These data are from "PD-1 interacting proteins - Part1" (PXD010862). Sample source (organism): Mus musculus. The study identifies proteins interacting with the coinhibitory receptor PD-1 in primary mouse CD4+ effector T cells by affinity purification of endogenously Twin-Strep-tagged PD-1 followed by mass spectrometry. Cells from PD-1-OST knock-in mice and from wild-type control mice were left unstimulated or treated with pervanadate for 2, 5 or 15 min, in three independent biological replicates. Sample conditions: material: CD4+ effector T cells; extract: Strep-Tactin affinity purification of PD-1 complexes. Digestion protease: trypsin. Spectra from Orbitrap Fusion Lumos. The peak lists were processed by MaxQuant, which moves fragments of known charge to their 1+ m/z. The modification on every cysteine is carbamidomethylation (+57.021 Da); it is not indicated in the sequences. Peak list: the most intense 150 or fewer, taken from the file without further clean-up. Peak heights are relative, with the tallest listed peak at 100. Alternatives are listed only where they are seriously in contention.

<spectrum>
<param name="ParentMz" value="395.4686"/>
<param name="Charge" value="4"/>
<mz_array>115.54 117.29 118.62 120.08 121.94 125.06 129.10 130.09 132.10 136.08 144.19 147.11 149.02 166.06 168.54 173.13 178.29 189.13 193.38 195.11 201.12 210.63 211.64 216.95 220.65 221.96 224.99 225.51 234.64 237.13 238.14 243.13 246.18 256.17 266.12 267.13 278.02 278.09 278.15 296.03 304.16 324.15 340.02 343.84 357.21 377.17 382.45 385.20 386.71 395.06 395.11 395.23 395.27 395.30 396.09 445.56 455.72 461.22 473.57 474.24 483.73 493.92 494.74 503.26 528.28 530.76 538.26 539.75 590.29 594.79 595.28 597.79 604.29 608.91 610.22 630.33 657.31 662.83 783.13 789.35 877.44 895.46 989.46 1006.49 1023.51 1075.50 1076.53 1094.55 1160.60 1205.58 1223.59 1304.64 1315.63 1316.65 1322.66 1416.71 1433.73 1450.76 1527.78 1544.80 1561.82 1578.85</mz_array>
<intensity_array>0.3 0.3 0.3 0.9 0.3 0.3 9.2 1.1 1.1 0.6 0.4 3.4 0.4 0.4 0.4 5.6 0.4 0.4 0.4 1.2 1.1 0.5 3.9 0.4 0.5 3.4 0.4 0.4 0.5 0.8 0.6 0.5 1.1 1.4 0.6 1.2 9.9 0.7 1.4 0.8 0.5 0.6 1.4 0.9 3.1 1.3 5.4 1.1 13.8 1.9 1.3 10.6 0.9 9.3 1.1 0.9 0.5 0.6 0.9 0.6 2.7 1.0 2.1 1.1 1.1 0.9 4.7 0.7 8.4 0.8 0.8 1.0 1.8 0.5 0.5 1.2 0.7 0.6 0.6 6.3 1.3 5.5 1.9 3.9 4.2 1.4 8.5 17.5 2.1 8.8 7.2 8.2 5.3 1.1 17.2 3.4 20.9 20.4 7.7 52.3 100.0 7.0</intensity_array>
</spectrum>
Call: KKVEAQLQELQVK, carrying a calcium ion in place of two protons (+37.947 Da) at an undetermined site (0.90)
Source protein: Myosin-9 (Myh9, Q8VDD5); Position in protein: 1248-1260
Annotation: b2++ (129.10) | y1-NH3 (130.09) | y1 (147.11) | b4-NH3++ (234.64) | y2 (246.18) | y3-NH3 (357.21) | y8-H2O++ (503.26) | b9-NH3++ (538.26) | y7-H2O (877.44) | y7 (895.46) | y8-NH3 (1006.49) | y8 (1023.51) | b9-NH3 (1075.50) | y9 (1094.55) | y10-H2O (1205.58) | y10 (1223.59) | y11-H2O (1304.64) | y11 (1322.66) | y12-NH3 (1433.73) | y12 (1450.76) | precursor (1578.85)